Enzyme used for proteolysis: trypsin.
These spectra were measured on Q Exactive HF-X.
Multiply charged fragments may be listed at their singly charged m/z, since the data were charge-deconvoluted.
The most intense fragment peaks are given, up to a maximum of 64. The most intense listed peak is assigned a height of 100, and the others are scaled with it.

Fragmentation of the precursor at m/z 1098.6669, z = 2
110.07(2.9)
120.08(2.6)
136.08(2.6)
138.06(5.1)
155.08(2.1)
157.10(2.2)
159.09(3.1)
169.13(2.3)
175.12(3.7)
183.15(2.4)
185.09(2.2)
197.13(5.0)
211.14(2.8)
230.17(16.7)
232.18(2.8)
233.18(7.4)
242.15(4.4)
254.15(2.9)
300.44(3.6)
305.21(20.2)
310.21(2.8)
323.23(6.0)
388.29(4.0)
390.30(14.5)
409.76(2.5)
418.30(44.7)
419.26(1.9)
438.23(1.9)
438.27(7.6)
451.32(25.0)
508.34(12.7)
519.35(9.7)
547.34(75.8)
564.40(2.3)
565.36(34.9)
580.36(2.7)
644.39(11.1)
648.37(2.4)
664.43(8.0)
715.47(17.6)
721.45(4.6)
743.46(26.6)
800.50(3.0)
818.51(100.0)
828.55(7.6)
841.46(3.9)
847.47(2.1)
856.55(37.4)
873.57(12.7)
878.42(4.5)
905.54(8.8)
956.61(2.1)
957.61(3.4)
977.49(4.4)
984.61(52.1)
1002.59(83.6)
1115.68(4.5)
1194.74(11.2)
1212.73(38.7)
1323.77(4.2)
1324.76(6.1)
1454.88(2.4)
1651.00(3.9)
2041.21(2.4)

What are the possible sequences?
1) [+304.2071]-LQ[+0.9840]PVLQPLPSPGVGGK[+304.2071] (confident, 99%)

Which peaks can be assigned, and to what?
y6+ (818.51); y8+ (1002.59); b2+ (547.34); b6+ (984.61); b1+ (418.30); y10+ (1212.73); b5+ (856.55); y3+ (565.36); b4+ (743.46); y1+ (451.32); intact tag (305.21); a4+ (715.47); a1+ (390.30); y2+ (508.34); b8+ (1194.74); b3+ (644.39); a2+ (519.35); y7+ (905.54); y4+ (664.43); int PVLQ (438.27); a5+ (828.55); y11-NH3+ M+1 (1324.76); int PV (197.13); y5+ (721.45); y9+ (1115.68); int LQ (242.15); y11-NH3+ (1323.77); int PGV (254.15); int PVL (310.21); int PL (211.14); int PL-CO (183.15); int PV-CO (169.13); int PS (185.09); int GV (157.10); int PG (155.08); a6+ (956.61); int PSPGV (438.23)

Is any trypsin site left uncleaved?
The peptide contains none.

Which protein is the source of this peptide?
Collagen alpha-3(VI) chain (COL6A3, P12111), residues 1216 to 1231.

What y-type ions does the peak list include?
y1, y2, y3, y4, y5, y6, y7, y8, y9 and y10.

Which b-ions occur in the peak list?
b1, b2, b3, b4, b5, b6 and b8.